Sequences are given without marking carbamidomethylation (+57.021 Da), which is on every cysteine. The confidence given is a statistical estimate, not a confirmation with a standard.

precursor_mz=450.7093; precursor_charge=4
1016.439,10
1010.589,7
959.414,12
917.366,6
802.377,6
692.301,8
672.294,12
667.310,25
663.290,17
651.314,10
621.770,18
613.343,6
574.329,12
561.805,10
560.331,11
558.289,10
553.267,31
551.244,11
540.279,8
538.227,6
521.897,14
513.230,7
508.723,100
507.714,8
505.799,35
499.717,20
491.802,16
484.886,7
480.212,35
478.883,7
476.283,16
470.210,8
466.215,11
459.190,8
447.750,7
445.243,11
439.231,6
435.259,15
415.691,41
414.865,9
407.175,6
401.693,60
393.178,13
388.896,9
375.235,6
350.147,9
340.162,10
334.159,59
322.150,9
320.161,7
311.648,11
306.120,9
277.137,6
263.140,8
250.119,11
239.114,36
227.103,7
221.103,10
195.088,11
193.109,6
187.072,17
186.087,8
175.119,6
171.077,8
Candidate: VCRHNYEGPETHTSL
Chance of being right: 0.99
Mods: only the fixed ones; Formula: C75H114N24O26S; Precursor mass error: +1.3 ppm; Matched intensity: 52%
Peak labels: int. EG 187.07, int. TH-H2O 221.10, int. PE 227.10, int. TH 239.11, b4²⁺ 277.14, int. THT-H2O 322.15, b5²⁺ 334.16, int. THT 340.16, b6-NH3²⁺ 407.18, b6²⁺ 415.69, y4-H2O 439.23, b7²⁺ 480.21, b8-H2O²⁺ 499.72, b8²⁺ 508.72, y5-H2O 540.28, b4 553.27, y5 558.29, b10²⁺ 621.77, b11-H2O²⁺ 663.29, b5 667.31, b11²⁺ 672.29, b7 959.41, b8 1016.44

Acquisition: The peptides were measured without protease digestion. Acquisition was done on Q Exactive.